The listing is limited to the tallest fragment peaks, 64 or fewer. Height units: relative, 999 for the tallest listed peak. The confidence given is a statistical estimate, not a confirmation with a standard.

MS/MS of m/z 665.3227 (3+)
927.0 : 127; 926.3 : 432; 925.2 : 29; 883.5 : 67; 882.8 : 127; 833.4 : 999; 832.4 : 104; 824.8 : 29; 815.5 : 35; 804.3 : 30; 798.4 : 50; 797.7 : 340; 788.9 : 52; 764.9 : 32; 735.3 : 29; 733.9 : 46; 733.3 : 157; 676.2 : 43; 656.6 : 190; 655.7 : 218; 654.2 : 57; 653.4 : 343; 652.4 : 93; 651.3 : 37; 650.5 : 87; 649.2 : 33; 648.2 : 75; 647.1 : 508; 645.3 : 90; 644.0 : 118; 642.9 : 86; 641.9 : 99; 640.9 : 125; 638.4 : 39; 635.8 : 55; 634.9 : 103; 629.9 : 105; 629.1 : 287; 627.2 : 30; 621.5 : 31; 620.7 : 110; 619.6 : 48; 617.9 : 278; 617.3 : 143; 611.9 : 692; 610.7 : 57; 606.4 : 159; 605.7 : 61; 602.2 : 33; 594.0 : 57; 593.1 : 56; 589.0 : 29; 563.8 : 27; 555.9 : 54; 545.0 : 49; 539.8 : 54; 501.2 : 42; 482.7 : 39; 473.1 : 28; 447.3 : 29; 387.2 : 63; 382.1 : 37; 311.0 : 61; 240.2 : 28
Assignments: y14^2 (833.4) | y16^2 (926.3) | y13^2 (797.7) | y12^2 (733.3) | y15^2 (882.8) | b12-H2O^2 (652.4) | y3 (387.2) | y9^2 (539.8)
Matches:
* AASVAENC(+57.02)INYQQGTPHK(+6.02) (prob. 0.99)
Modifications: carbamidomethylation on C8 and a heavy SILAC label on K18
Theoretical neutral mass: 1992.9419 Da
Error: +2.2 ppm
Explained intensity: 29%
Bonds covered: 7 of 17
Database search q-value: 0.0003
Protein's organism: Mus musculus
Observed mass: 1992.946 Da
Order not fixed by the main ion series: N7-I9, N10-T15, P16-K18

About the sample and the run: The sample analysed here came from Mus musculus. The peptides come from proteins digested with trypsin. Instrument | LTQ Orbitrap. Fragments were measured at unit resolution, so match them within 0.5 m/z.